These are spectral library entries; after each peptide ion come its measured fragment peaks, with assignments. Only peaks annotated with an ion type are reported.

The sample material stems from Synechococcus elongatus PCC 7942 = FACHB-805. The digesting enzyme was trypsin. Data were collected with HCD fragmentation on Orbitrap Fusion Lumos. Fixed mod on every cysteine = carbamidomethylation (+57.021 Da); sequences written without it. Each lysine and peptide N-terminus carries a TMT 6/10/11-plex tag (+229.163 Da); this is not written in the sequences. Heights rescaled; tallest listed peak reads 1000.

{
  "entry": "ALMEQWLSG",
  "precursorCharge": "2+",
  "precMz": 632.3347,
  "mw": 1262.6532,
  "data": [[159.092, 1000, "immonium W"], [802.433, 720, "b5"], [674.374, 453, "b4"], [545.332, 284, "b3"], [414.292, 238, "b2"], [774.438, 180, "a5"], [230.170, 95, "tag ion"], [163.071, 95, "y2"], [988.513, 80, "b6"], [960.517, 78, "a6"], [301.207, 72, "b1"], [646.379, 71, "a4"], [201.124, 57, "int. LS"], [272.176, 50, "int. WL-CO"], [258.145, 44, "y3-H2O"], [173.129, 38, "int. LS-CO"], [240.098, 33, "int. EQ-H2O"], [517.337, 28, "a3"], [386.296, 23, "a2"], [276.156, 21, "y3"], [145.061, 21, "y2-H2O"], [273.213, 19, "a1"], [261.090, 19, "int. ME"], [258.109, 18, "int. EQ"], [300.171, 16, "int. WL"], [784.424, 16, "b5-H2O"], [245.128, 14, "int. LM"]]
}
Confidence: 0.99